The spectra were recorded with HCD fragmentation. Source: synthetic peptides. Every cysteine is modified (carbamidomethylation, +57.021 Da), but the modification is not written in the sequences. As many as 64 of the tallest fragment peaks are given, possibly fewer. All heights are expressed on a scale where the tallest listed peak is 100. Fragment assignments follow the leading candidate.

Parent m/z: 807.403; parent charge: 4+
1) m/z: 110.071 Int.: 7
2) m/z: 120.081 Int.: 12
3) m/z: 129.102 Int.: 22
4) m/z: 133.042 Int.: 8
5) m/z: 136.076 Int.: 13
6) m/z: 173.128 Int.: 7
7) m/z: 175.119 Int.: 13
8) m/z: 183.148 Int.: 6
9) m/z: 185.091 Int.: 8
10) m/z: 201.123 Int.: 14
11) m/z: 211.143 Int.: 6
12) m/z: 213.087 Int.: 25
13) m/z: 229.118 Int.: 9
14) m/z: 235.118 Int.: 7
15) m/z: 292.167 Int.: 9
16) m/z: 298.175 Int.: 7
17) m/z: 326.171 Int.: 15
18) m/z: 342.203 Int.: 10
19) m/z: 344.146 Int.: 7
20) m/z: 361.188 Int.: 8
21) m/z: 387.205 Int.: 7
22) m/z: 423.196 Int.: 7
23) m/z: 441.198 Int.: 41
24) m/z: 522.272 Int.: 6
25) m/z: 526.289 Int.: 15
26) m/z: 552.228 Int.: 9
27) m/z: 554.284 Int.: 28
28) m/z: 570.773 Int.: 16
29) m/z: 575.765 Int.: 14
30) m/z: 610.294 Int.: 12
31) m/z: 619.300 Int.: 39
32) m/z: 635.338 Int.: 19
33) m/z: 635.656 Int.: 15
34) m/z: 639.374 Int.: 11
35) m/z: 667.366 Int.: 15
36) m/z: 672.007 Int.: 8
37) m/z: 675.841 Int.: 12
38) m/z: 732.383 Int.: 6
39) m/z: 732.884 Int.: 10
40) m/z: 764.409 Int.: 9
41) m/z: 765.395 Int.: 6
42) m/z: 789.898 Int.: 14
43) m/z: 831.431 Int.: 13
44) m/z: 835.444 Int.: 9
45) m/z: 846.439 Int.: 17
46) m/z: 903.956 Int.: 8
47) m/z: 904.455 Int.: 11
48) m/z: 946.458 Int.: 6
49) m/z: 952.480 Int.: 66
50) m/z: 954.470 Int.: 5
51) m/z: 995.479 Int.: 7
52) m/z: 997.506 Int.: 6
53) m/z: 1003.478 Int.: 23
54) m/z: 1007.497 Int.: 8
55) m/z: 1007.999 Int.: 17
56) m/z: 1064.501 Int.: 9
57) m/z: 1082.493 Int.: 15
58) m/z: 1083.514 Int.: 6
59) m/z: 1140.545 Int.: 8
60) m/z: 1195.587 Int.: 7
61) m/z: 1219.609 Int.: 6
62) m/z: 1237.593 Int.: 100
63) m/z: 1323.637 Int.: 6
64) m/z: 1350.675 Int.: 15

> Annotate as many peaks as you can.
175.119  y1 +R
361.188  y3 +GE
831.431  y7
946.458  y8 +D
1003.478  y9 +G
1140.545  y10 +H
570.773  y10 2+
1237.593  y11 +P
619.300  y11 2+
1350.675  y12 +L
675.841  y12 2+
732.383  y13 2+ +I
789.898  y14 2+ +D
846.439  y15 2+ +I
903.956  y16 2+ +D
952.480  y17 2+ +P
292.167  b2 +YK
522.272  b4 +MV
764.409  b6 +IE
835.444  b7 +A
995.479  b8 +C
1082.493  b9 +S
1195.587  b10 +L
1323.637  b11 +Q
610.294  y11-H2O 2+
1007.497  y18-H2O 2+
1007.999  y18-NH3 2+
1064.501  b9-H2O
173.128  internal SL-CO
183.148  internal LP-CO
185.091  internal PD-CO
201.123  internal SL
211.143  internal LP
213.087  internal PD
229.118  internal DI
235.118  internal PH
326.171  internal PDI
342.203  internal VIE
344.146  internal DID
441.198  internal PDID
554.284  internal PDIDI
667.366  internal PDIDIL
110.071  Imm-H
133.042  Imm-C(cam)
136.076  Imm-Y
732.884  y13 2+ isotope
904.455  y16 2+ isotope

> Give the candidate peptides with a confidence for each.
YKMVIEACSLQPDIDILPHGDQTQIGER
Confidence: 99%
Alternatives: -

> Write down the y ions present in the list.
y1, y3, y7, y8, y9, y10, y11, y12, y13, y14, y15, y16 and y17.

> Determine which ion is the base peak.
The ion y11 accounts for m/z 1237.593: the last 11 residues (PHGDQTQIGER), charge 1+.

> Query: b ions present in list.
b2, b4, b6, b7, b8, b9, b10 and b11.

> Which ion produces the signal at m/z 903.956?
The peak at m/z 903.956 is assigned to y16 2+, which represents the last 16 residues (DIDILPHGDQTQIGER), charge 2+.